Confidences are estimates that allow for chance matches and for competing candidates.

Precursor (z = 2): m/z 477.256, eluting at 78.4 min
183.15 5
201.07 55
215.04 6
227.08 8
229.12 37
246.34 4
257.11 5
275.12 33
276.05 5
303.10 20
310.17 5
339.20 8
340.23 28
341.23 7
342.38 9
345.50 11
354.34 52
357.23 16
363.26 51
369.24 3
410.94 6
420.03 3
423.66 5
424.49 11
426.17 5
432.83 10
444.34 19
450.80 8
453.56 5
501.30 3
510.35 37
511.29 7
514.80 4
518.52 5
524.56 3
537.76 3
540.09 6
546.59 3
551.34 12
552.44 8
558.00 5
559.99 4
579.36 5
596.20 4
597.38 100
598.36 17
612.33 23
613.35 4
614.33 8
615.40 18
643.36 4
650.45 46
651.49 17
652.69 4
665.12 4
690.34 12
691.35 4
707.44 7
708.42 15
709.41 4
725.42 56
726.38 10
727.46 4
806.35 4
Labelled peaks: 227.08 is y(2) +HA, 510.35 is y(5) +GIL, 597.38 is y(6) +S, 725.42 is y(7) +Q, 363.26 is y(7)(2+), 229.12 is b(2) +DL, 357.23 is b(3) +Q, 444.34 is b(4) +S, 501.30 is b(5) +G, 614.33 is b(6) +I, 727.46 is b(7) +L, 432.83 is b(8)(2+) +H, 579.36 is y(6)-18, 707.44 is y(7)-18, 708.42 is y(7)-17, 339.20 is b(3)-18, 426.17 is b(4)-18, 201.07 is a(2), 340.23 is y(3) or b(3)-17, 511.29 is y(5) M+1, 598.36 is y(6) M+1, 726.38 is y(7) M+1
Potential peptides:
1) DLQSGILHA, 0.99
Modified residues: none; Molecular formula: C41H68N12O14; Calculated mass: 952.4978 Da; Intensity explained: 55%; Bond coverage: 7 of 8; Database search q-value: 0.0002; Source protein: Probable 26S proteasome regulatory subunit rpn6 (rpn6, Q9P7S2); Protein positions: 209-217; Species: Schizosaccharomyces pombe

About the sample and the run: The origin of the sample is Schizosaccharomyces pombe OY26. Experimental condition: strain: oy26; material: whole cell lysate; extract: in-gel digest with AspN. The peptides result from digestion with Asp-N. Which instrument and fragmentation? LTQ Orbitrap Elite and CID. Fragment m/z values are accurate only to about 0.5.